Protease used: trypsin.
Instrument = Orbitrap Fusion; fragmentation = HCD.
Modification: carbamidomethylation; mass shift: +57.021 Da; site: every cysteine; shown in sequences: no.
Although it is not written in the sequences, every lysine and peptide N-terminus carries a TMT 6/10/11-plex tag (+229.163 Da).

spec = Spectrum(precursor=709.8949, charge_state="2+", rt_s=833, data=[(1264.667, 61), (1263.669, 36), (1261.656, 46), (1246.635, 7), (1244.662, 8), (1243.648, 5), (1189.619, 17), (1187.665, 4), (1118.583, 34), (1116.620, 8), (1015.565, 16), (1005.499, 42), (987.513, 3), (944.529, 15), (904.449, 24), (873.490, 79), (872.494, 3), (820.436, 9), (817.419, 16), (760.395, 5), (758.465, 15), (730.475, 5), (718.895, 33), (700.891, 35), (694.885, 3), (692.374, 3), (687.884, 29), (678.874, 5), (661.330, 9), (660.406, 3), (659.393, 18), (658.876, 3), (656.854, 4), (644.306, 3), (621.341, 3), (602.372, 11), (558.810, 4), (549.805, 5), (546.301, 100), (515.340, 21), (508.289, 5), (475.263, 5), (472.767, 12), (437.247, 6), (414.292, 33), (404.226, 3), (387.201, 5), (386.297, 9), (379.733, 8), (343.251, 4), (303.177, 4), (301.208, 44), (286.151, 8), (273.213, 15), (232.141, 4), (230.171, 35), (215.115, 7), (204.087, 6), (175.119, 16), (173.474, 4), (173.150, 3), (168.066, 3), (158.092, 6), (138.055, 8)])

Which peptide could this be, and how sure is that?
ALTSGVDAATAGR, probability 99%

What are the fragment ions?
- y1-NH3, 158.092
- y1, 175.119
- y2-NH3, 215.115
- tag ion, 230.171
- y2, 232.141
- a1, 273.213
- y3-NH3, 286.151
- b1, 301.208
- y3, 303.177
- a2, 386.297
- y4-NH3, 387.201
- y4, 404.226
- b2, 414.292
- y5, 475.263
- b3, 515.340
- y6, 546.301
- b4, 602.372
- y7-NH3, 644.306
- b5, 659.393
- y7, 661.330
- precursor-H2O^2, 700.891
- b6, 758.465
- y8, 760.395
- y9, 817.419
- b7, 873.490
- y10, 904.449
- b8, 944.529
- y11, 1005.499
- b9, 1015.565
- b10, 1116.620
- y12, 1118.583
- b12, 1244.662

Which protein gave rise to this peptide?
Uncharacterized protein (CHLRE_02g144005v5, A0A2K3E3X9), residues 150 to 162.

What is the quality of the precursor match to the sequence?
The m/z should be 709.8937 in theory, so the error is +1.7 ppm.

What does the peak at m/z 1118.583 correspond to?
That's y12 at m/z 1118.583, in other words the last 12 residues (LTSGVDAATAGR), charge 1+.